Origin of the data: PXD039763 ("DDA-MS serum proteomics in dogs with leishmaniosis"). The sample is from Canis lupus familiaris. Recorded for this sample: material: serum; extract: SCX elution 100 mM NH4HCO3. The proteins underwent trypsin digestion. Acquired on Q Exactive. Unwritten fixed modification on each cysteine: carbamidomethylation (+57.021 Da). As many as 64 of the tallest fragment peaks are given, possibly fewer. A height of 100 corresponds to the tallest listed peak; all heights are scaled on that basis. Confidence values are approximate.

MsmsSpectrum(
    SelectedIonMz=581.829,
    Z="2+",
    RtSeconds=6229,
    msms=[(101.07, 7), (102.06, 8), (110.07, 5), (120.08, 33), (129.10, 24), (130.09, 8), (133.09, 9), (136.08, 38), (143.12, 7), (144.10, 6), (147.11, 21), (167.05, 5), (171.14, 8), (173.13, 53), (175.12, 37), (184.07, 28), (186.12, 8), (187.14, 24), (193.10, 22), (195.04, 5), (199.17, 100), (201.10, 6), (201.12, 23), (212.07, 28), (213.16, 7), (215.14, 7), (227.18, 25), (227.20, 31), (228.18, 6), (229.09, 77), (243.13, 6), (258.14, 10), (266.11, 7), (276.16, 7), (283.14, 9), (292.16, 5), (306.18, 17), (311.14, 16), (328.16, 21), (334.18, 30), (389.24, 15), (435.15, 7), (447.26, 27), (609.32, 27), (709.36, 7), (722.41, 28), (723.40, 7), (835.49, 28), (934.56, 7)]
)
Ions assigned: none made
First choice: none found